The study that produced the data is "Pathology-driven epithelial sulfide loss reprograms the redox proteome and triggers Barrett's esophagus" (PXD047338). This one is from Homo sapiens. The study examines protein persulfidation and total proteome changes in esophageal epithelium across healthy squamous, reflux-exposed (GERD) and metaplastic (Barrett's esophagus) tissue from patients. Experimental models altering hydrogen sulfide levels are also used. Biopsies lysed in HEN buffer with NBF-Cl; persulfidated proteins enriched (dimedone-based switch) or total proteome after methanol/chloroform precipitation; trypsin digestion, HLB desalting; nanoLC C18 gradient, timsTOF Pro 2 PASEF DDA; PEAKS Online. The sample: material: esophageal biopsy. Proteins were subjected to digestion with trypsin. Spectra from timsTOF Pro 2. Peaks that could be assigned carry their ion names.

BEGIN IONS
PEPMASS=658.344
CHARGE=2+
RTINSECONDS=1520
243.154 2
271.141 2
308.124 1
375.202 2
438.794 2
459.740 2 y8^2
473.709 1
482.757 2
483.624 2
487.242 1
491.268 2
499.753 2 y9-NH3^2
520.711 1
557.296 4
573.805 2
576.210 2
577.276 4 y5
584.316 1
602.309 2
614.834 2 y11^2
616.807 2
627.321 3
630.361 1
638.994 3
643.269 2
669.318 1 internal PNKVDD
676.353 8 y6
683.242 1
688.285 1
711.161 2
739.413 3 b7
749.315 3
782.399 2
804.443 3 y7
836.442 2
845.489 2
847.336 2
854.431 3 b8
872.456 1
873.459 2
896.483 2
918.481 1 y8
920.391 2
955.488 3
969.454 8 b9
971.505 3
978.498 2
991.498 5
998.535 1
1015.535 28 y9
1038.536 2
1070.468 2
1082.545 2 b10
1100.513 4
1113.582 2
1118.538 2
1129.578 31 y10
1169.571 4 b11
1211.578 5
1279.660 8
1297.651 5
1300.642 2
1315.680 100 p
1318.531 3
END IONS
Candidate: SVNPNKVDDLSK
Probability: 0.99
Modifications: none; Chemical formula: C55H94N16O21; Bond coverage: 11 of 11; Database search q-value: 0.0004; Protein: Gastrokine-1 (GKN1, Q9NS71); Protein positions: 122-133; Species: Homo sapiens; Precursor neutral mass: 1314.673 Da; Order taken from the database: none